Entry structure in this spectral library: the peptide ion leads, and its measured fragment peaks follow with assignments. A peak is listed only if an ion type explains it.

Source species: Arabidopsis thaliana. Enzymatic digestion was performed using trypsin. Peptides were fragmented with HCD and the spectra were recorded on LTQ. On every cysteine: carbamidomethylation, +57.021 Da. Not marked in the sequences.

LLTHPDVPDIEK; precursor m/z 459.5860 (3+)
102.055 257 imm. E
110.071 701 imm. H
129.102 999 y1-H2O
130.086 548 y1-NH3
147.113 971 y1
199.180 706 a2
227.175 170 b2
258.146 152 y2-H2O
389.242 167 y3
525.264 215 y9(2+)
601.319 353 y5
632.337 158 y11(2+)
700.381 179 y6
912.465 652 y8
Match confidence: 99%

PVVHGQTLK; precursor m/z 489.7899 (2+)
101.071 150 imm. Q
110.071 999 imm. H
129.102 648 y1-H2O
130.086 288 y1-NH3
147.113 546 y1
169.133 660 a2
197.128 560 b2
242.185 89 y2-H2O
260.196 94 y2
287.136 169 internal GQT
296.197 97 b3
342.197 139 y6(2+)
391.730 159 y7(2+)
472.265 188 b5-H2O
546.326 197 y5
683.381 294 y6
782.451 308 y7
Match confidence: 98%

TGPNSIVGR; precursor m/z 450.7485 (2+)
131.081 259 a2
158.092 190 y1-NH3
159.076 308 b2
175.119 999 y1
232.140 400 y2
270.181 144 internal IVG
331.208 597 y3
362.708 188 y7-H2O(2+)
363.199 272 y7-NH3(2+)
371.713 980 y7(2+)
444.292 419 y4
531.325 857 y5
645.368 718 y6
742.418 221 y7
Match confidence: 99%

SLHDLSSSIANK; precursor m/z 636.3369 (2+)
110.071 761 imm. H
129.102 999 y1-H2O
130.086 315 y1-NH3
147.113 545 y1
173.129 287 a2
183.113 156 b2-H2O
261.156 513 y2
320.172 139 b3-H2O
332.194 191 y3
338.181 260 b3
453.209 212 b4
536.275 847 y10(2+)
819.457 152 y8
934.482 288 y9
Match confidence: 99%